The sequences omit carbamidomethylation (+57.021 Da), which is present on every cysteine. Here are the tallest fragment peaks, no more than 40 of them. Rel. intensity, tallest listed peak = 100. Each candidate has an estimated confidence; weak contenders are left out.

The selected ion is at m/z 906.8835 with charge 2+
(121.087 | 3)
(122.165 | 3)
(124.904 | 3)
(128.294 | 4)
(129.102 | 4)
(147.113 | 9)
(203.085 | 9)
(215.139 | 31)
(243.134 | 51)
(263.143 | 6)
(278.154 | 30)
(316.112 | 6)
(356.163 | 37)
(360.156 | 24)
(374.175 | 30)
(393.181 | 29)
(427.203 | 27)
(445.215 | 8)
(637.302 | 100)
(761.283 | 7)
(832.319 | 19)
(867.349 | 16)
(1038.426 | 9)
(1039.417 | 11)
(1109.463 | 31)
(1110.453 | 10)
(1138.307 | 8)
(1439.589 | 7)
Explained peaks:
y1	147.11
y2	278.15
y3	393.18
y5	637.30
y7	867.35
y9	1038.43
y10	1109.46
y13	1439.59
b2	243.13
b3	374.18
b4	445.22
y1-H2O	129.10
b3-H2O	356.16
b4-H2O	427.20
a2	215.14
int MA	203.09
int DPF	360.16
Proposed peptide: ELMAMQAGNDDPFN(+0.98)MK
Probability: 99%
PTMs: deamidation on N14
Chemical formula: C75H117N19O27S3
Mass error: -0.2 ppm
Intensity explained: 85%
Bond coverage: 10 of 15
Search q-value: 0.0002
Observed mass: 1811.752 Da
Order not shown by the fragments: E1-L2, M5-Q6, G8-N9, P12-F13

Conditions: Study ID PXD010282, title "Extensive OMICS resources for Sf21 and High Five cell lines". Organisms in this study: Spodoptera frugiperda and Trichoplusia ni. The digest was prepared with trypsin. The software merged each recognised isotope cluster into one peak at charge 1.